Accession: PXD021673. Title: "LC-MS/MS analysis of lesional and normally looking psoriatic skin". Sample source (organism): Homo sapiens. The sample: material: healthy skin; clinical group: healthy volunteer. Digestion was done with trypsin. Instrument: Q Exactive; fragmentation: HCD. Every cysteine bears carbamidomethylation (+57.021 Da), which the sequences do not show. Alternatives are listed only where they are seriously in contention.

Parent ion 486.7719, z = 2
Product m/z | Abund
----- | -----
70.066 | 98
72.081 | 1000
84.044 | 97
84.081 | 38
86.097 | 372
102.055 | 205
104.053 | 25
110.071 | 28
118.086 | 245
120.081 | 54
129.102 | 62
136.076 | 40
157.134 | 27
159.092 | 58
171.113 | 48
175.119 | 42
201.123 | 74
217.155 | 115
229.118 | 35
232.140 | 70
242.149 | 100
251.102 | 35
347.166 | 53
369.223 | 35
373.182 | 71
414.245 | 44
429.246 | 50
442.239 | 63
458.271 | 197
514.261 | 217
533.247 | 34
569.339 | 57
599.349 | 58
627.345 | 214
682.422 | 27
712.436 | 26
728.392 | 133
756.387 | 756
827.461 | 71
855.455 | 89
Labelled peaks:
72.081 immonium V
756.387 b6+
86.097 immonium L/I
118.086 y1+
514.261 b4+
627.345 b5+
102.055 immonium E
728.392 a6+
217.155 y2+
84.044 immonium E-H2O
855.455 b7+
201.123 DL-CO internal
827.461 a7+
599.349 a5+
229.118 DL internal
Top candidate: RDLEIEVV
Conf.: highly likely
Chemical formula: C42H73N11O15 | Explained intensity: 73% | Backbone bonds with an ion: 4 of 7 | Organism: Homo sapiens | Peptide ends: one end was not made by the enzyme